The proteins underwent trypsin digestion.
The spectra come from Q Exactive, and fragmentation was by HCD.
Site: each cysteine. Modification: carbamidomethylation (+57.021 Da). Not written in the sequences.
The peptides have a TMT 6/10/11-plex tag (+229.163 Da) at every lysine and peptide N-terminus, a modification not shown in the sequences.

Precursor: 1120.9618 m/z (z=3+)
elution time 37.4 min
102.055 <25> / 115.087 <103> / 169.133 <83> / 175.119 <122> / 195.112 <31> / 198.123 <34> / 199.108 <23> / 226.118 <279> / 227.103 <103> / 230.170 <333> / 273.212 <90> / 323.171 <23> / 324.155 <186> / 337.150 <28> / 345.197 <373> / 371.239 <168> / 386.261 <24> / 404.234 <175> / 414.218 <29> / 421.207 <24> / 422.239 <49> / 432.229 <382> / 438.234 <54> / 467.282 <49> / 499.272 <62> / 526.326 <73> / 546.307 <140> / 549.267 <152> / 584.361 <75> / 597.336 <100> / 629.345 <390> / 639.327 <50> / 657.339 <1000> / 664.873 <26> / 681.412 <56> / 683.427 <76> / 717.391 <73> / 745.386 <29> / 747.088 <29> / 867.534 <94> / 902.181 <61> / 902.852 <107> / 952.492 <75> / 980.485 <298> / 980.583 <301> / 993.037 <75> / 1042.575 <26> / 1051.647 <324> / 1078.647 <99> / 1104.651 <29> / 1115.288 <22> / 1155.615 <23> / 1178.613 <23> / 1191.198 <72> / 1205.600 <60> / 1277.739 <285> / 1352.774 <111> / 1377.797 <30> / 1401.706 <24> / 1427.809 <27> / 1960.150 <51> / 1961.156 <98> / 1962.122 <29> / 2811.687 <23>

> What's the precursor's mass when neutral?
3359.864 Da, obtained as 3 × (m/z − 1.00728).

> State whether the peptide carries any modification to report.
Nope.

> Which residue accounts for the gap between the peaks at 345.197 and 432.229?
They sit 87.032 apart, and that matches serine (S) (residue mass 87.032).

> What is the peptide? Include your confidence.
DSPQPPEPQPVPEKVPEPKPEPVR
Est. probability: 0.99

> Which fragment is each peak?
102.055 [Imm-E] | 175.119 [y1] | 195.112 [internal PP] | 198.123 [internal PQ-CO] | 199.108 [internal PE-CO] | 226.118 [internal PQ] | 227.103 [internal PE] | 230.170 [intact tag] | 323.171 [internal PQP] | 324.155 [internal PPE] | 345.197 [b1] | 371.239 [y3] | 404.234 [a2] | 414.218 [b2-H2O] | 421.207 [internal PPEP] | 422.239 [internal PQPV] | 432.229 [b2] | 526.326 [y7²⁺] | 549.267 [internal PQPPE] | 584.361 [internal PEK] | 597.336 [y5] | 629.345 [a4] | 639.327 [b4-H2O] | 657.339 [b4] | 681.412 [internal PEPK] | 683.427 [internal VPEK] | 867.534 [y11²⁺] | 952.492 [a7] | 980.485 [b7] | 980.583 [y13²⁺] | 993.037 [b14²⁺] | 1042.575 [b15²⁺] | 1051.647 [y7] | 1078.647 [y15²⁺] | 1115.288 [precursor-NH3³⁺] | 1155.615 [b17²⁺] | 1191.198 [y17²⁺] | 1205.600 [b9] | 1277.739 [y9] | 1352.774 [y20²⁺] | 1960.150 [y13] | 1961.156 [y13 13C]